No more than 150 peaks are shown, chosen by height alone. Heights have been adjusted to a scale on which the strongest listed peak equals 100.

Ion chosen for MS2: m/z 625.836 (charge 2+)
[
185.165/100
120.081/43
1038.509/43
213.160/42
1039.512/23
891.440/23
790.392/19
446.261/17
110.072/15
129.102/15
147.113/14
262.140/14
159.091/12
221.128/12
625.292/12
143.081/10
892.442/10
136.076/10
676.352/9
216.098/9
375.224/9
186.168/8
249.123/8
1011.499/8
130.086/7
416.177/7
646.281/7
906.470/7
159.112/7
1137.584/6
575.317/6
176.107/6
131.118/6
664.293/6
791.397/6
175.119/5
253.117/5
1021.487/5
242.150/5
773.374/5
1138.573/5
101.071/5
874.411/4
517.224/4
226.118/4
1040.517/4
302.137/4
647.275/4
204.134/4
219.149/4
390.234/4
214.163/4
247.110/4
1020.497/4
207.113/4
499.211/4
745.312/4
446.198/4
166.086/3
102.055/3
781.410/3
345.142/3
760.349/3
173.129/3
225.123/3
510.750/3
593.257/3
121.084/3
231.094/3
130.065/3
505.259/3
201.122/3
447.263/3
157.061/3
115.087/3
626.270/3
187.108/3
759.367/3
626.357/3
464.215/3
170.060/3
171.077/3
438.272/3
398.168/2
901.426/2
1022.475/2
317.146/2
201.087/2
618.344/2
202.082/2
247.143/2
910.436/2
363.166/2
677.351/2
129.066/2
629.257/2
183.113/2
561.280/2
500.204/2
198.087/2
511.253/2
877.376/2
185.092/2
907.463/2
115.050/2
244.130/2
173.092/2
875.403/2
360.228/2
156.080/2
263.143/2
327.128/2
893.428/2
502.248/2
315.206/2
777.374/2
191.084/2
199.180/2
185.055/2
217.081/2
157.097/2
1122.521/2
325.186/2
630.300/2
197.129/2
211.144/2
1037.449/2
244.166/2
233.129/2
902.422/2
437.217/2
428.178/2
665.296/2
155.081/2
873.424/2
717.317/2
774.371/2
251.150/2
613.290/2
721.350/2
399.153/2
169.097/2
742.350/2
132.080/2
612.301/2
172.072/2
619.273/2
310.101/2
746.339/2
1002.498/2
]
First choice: IVFTNTEAIDK (confident)
Modifications: none; Theoretical neutral mass: 1249.6554 Da; Matched intensity: 62%; Backbone bonds with an ion: 9 of 10; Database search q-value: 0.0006; Observed mass: 1249.657 Da
Annotation: E immonium 102.055 | F immonium 120.081 | F immonium+i 121.084 | y_1-H2O 129.102 | y_1-NH3 130.086 | y_1 147.113 | internal EA-CO 173.092 | a_2 185.165 | a_2+i 186.168 | internal TN-H2O 198.087 | internal EA 201.087 | b_2 213.160 | b_2+i 214.163 | internal TN 216.098 | internal VF-CO 219.149 | internal FT-CO 221.128 | y_2-H2O 244.130 | internal VF 247.143 | internal FT 249.123 | y_2 262.140 | y_2+i 263.143 | internal TEA 302.137 | internal TNT 317.146 | internal NTE-H2O 327.128 | internal NTE 345.142 | b_3 360.228 | internal FTN 363.166 | y_3 375.224 | internal NTEA 416.177 | y_8-H2O^2 437.217 | y_4 446.261 | y_4+i 447.263 | internal FTNT 464.215 | y_9-H2O^2 510.750 | y_9-H2O^2+i 511.253 | b_5 575.317 | y_6 676.352 | y_6+i 677.351 | y_7-NH3 773.374 | y_7-NH3+i 774.371 | y_7 790.392 | y_7+i 791.397 | y_8-H2O 873.424 | y_8-NH3 874.411 | y_8 891.440 | y_8+i 892.442 | y_9-H2O 1020.497 | y_9-NH3 1021.487 | y_9 1038.509 | y_9+i 1039.512 | y_9+2i 1040.517 | y_10 1137.584

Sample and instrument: The origin of the sample is Drosophila melanogaster. Digestion: trypsin. Mass spectrometer: Q Exactive. Fragmentation method: HCD.